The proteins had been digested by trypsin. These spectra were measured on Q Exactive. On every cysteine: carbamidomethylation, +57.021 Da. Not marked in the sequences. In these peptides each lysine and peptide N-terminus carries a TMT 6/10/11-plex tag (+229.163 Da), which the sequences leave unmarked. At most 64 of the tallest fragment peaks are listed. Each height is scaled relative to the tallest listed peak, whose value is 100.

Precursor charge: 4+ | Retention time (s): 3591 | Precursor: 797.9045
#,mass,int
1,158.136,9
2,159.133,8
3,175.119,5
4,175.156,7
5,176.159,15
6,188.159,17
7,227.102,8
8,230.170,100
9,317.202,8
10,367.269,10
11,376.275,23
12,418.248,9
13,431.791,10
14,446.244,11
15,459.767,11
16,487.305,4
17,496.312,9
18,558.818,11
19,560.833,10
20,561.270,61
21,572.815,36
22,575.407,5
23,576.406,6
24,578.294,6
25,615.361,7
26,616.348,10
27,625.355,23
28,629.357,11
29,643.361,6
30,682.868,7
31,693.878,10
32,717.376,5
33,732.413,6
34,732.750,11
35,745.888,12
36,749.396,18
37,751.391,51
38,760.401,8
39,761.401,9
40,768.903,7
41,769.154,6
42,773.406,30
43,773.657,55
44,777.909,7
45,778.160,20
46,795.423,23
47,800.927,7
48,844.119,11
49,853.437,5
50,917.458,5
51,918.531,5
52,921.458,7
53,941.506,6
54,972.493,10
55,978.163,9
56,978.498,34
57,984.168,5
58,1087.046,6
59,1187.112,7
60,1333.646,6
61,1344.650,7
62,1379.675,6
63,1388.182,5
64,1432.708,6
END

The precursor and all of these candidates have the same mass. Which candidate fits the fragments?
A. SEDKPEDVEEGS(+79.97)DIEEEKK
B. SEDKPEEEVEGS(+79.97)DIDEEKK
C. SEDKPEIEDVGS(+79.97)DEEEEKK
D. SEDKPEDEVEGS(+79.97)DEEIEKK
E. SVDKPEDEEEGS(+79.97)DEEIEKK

C, namely SEDKPEIEDVGS(+79.97)DEEEEKK.

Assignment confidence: 0.99
Fragment assignments:
mz,ion
376.28,y1 +K
367.27,y2²⁺ +K
431.79,y3²⁺ +E
496.31,y4²⁺ +E
560.83,y5²⁺ +E
625.36,y6²⁺ +E
682.87,y7²⁺ +D
317.20,b1 +S
446.24,b2 +E
561.27,b3 +D
918.53,b4 +K
459.77,b4²⁺
572.82,b6²⁺ +PE
629.36,b7²⁺ +I
693.88,b8²⁺ +E
751.39,b9²⁺ +D
800.93,b10²⁺ +V
487.31,y4-H2O²⁺
616.35,y6-H2O²⁺
717.38,y8-H3PO4²⁺
745.89,y9-H3PO4²⁺
795.42,y10-H3PO4²⁺
917.46,y12-H3PO4²⁺
1087.05,y15-H3PO4²⁺
921.46,b13-H3PO4²⁺
418.25,a2
773.41,prec-H3PO4⁴⁺
227.10,internal PE
230.17,whole tag
773.66,prec-H3PO4⁴⁺ 13C